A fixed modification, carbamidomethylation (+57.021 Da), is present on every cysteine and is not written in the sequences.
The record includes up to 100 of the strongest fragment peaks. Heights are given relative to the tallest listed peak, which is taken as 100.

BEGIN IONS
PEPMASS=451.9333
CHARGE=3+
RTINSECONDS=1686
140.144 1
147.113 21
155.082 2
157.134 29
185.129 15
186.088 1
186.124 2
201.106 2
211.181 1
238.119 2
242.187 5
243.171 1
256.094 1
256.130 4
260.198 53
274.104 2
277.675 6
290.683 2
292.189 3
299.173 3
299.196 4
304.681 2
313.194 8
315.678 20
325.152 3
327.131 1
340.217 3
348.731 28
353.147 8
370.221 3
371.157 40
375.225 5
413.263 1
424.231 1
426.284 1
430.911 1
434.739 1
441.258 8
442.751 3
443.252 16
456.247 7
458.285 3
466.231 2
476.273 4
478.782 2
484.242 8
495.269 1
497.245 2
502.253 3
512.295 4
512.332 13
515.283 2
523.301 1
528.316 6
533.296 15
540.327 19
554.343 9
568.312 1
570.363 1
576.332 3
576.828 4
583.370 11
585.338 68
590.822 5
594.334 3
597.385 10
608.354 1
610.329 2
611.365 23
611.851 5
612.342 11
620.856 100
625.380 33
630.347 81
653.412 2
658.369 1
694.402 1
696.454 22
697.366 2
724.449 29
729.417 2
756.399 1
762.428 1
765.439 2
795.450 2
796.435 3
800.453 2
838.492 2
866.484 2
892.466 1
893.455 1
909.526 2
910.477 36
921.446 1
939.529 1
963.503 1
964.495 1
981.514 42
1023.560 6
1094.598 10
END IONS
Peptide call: LANVRAVPGTDLK
Confidence in the match: almost certain
Modified residues: none
Formula: C59H104N18O18
Error: +0.3 ppm
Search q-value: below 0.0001
Residues the ladder does not order: none
Peaks accounted for: 147.113 y1+ +K; 260.198 y2+ +L; 375.225 y3+ +D; 476.273 y4+ +T; 533.296 y5+ +G; 630.347 y6+ +P; 315.678 y6++; 729.417 y7+ +V; 800.453 y8+ +A; 478.782 y9++ +R; 528.316 y10++ +V; 585.338 y11++ +N; 620.856 y12++ +A; 185.129 b2+ +LA; 299.173 b3+ +N; 554.343 b5+ +VR; 277.675 b5++; 625.380 b6+ +A; 313.194 b6++; 724.449 b7+ +V; 1094.598 b11+; 242.187 y2-H2O+; 243.171 y2-NH3+; 515.283 y5-H2O+; 612.342 y6-H2O+; 939.529 y9-NH3+; 576.332 y11-H2O++; 576.828 y11-NH3++; 611.851 y12-H2O++; 608.354 b6-NH3+; 304.681 b6-NH3++; 157.134 a2+; 597.385 a6+; 696.454 a7+; 155.082 internal PG; 186.088 internal AN; 238.119 internal PGT-H2O; 256.094 internal GTD-H2O; 256.130 internal PGT; 274.104 internal GTD; 370.221 internal NVR; 371.157 internal PGTD; 426.284 internal VRAV; 441.258 internal ANVR; 484.242 internal PGTDL

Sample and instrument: Species listed for the study: Homo sapiens and Mus musculus. Recorded for this sample: genotype: JMJD5 wild type. The protease used was trypsin. Fragmentation by HCD; spectra measured on Orbitrap Fusion Lumos.